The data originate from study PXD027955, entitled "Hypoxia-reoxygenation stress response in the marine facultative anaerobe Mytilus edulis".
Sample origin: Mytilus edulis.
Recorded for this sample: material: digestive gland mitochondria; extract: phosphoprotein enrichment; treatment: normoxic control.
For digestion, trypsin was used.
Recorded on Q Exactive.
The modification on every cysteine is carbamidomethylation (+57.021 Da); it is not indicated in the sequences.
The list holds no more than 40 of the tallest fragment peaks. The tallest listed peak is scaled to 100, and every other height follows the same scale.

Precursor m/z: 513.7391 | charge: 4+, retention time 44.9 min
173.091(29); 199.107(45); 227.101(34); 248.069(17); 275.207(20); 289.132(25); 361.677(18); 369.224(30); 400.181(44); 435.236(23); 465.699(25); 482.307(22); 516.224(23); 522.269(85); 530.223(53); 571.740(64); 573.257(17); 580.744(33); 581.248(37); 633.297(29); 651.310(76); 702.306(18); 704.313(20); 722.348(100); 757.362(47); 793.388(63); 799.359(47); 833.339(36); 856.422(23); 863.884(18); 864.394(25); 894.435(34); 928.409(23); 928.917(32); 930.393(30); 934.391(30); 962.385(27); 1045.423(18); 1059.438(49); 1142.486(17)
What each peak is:
275.21  y2
361.68  y6^2
435.24  y3
522.27  y4
633.30  y5-18
651.31  y5
722.35  y6
793.39  y7
863.88  y15^2
894.44  y8
928.41  y16^2
928.92  y16^2+i
Suggested sequence: VPEATRDEMETAAESCKK
Posterior probability: 99%
Theoretical neutral mass: 2050.9300 Da | Mass error: -1.3 ppm | Bonds covered: 9 of 17